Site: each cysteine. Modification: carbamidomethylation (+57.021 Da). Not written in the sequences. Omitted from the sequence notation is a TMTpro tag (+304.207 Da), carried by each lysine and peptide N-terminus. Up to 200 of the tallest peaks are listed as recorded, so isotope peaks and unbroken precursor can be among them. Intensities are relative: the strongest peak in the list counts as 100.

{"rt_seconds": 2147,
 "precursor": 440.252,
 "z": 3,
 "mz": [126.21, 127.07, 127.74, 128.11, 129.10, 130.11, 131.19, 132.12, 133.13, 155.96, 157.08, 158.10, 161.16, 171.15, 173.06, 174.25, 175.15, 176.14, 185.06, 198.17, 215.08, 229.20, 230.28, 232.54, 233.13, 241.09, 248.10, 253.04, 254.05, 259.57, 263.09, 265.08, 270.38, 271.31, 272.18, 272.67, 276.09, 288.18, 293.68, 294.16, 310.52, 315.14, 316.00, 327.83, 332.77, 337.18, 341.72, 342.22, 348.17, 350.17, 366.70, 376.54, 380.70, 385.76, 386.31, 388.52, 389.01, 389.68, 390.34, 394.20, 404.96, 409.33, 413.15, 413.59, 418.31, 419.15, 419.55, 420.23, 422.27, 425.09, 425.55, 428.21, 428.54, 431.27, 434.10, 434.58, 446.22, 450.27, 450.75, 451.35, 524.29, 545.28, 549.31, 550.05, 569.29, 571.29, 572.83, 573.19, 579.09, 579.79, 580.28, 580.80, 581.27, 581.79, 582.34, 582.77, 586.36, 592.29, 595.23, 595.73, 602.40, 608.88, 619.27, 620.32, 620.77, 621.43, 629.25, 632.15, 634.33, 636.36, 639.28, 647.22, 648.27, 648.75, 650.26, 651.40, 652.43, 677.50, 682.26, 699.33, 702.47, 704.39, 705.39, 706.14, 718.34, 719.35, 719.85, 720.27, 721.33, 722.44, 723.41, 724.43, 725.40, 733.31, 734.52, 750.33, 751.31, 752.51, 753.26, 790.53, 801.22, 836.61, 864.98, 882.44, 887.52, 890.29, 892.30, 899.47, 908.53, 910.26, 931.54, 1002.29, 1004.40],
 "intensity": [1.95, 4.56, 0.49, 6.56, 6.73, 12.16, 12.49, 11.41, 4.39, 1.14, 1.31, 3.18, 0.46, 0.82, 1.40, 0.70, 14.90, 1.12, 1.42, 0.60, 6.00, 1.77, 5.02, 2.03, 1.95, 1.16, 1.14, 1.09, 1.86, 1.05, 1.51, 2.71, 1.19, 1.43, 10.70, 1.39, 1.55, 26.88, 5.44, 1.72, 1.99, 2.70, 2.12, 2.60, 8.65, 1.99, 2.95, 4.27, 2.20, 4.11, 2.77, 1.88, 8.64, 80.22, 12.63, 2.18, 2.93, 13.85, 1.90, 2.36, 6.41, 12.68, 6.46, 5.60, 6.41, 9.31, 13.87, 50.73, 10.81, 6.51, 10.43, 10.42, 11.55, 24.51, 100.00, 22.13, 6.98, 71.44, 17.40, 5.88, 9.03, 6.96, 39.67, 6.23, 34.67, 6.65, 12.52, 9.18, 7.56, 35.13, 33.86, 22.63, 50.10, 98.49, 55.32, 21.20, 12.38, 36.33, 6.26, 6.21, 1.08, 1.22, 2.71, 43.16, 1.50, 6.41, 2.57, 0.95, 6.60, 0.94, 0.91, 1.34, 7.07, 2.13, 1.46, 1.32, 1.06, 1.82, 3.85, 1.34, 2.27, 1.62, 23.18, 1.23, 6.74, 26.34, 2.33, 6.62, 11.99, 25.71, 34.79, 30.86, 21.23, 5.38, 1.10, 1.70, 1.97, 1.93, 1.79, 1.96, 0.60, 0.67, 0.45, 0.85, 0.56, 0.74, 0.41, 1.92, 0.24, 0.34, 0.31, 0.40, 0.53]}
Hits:
#1 DEALGTRPR: 0.99
Mods: only the fixed ones
Monoisotopic mass: 1317.7326 Da
Share of listed intensity explained: 28%
Neutral mass: 1317.734 Da
Order not fixed by the main ion series: G5-T6
Peaks accounted for: 158.10 is y1-NH3 | 175.15 is y1 | 272.18 is y2 | 293.68 is y5(2+) | 350.17 is y6(2+) | 385.76 is y7(2+) | 420.23 is b1 | 428.21 is y3 | 434.58 is parent-H2O(3+) | 450.27 is y8(2+) | 524.29 is b7(2+) | 549.31 is b2 | 572.83 is b8(2+) | 586.36 is y5 | 592.29 is a3 | 620.32 is b3 | 733.31 is b4

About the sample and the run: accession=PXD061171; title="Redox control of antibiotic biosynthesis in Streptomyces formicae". The analysed material came from Streptomyces formicae. Sample conditions: material: whole-cell biomass; medium: SFM agar; time: 5 days growth. Peptides were generated by digestion with trypsin. The instrument in this experiment was Orbitrap Eclipse; ions were fragmented by CID. MS2 resolution: low (0.5 m/z tolerance).